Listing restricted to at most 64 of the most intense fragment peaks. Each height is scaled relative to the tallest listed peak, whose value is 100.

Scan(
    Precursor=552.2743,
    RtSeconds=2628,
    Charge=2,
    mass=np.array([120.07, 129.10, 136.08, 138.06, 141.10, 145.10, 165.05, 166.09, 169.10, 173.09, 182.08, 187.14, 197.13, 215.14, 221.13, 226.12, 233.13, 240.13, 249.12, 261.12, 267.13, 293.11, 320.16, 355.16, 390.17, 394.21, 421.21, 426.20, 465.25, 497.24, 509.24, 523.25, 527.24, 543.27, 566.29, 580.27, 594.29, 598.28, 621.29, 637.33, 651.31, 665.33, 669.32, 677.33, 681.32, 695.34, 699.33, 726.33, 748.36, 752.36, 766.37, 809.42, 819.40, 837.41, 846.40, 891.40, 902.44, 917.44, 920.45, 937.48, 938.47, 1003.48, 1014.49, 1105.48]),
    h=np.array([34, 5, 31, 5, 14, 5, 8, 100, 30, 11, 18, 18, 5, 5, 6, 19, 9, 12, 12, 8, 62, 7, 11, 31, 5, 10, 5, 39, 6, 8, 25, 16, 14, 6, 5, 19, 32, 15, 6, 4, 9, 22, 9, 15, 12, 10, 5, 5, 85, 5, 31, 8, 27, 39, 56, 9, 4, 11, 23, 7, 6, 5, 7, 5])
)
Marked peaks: 141.10: a2; 145.10: internal AT-CO; 166.09: y1; 169.10: b2; 173.09: internal AT; 226.12: internal PQ; 240.13: b3; 249.12: y2-H2O; 267.13: y2; 320.16: y3-H2O; 355.16: internal PQE; 394.21: internal PAPQ; 421.21: y4-H2O; 426.20: internal APQE; 465.25: b5; 523.25: internal PAPQE; 527.24: internal PQEAT; 543.27: precursor-H2O^2; 566.29: a6; 594.29: b6; 598.28: internal PQEATA; 621.29: y6-H2O; 637.33: a7; 665.33: b7; 748.36: b8-H2O; 766.37: b8; 809.42: a9; 819.40: b9-H2O; 837.41: b9; 846.40: y8-H2O; 917.44: y9-H2O; 920.45: b10-H2O; 938.47: b10; 1014.49: y10-H2O
Rank 1: APAPQEATATF 99%
Molecular formula: C49H74N12O17
Error: +4.1 ppm
Protein match: Intercellular adhesion molecule 2 (ICAM2, P13598)
Protein positions: 165-175
Protein's organism: Homo sapiens
Neutral mass: 1102.534 Da
Order taken from the database: A1-P2, P4-Q5

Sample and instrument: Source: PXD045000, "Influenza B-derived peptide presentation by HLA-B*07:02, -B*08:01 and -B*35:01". Species of origin: Homo sapiens. Digestion protocol: none (no protease). Instrument of acquisition: Q Exactive.